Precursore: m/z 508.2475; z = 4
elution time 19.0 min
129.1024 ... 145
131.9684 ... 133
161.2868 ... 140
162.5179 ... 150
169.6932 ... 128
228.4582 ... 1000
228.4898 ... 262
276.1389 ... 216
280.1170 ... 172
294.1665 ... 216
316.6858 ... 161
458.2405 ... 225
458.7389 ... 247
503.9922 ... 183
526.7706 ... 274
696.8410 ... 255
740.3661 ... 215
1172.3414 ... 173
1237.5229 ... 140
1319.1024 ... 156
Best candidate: RHEQSGGPEHGPERGPFR
ID confidence: 90%
Precursor mass error: -0.9 ppm
Source protein: pre-mRNA 3' end processing protein WDR33 (WDR33, Q9C0J8)
Organism: Homo sapiens
Order taken from the database: R1-H2, E3-Q4, G6-E9, G11-E13, R14-R18
Explained peaks: b4 2+ (276.1389); b2 (294.1665); y5 2+ (316.6858); y8 2+ (458.2405); y8 2+ M+1 (458.7389); p-NH3 4+ (503.9922); y9 2+ (526.7706); y13 2+ (696.8410); y14 2+ (740.3661)

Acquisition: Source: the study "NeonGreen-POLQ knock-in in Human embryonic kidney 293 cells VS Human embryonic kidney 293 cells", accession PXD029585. The biological source of the sample is Homo sapiens. The sample: strain: HEK-293T; material: nuclear extract; extract: mNeonGreen-Trap immunoprecipitation. The proteins underwent trypsin digestion. Tandem mass spectra were obtained on Orbitrap Exploris 480 by means of HCD fragmentation.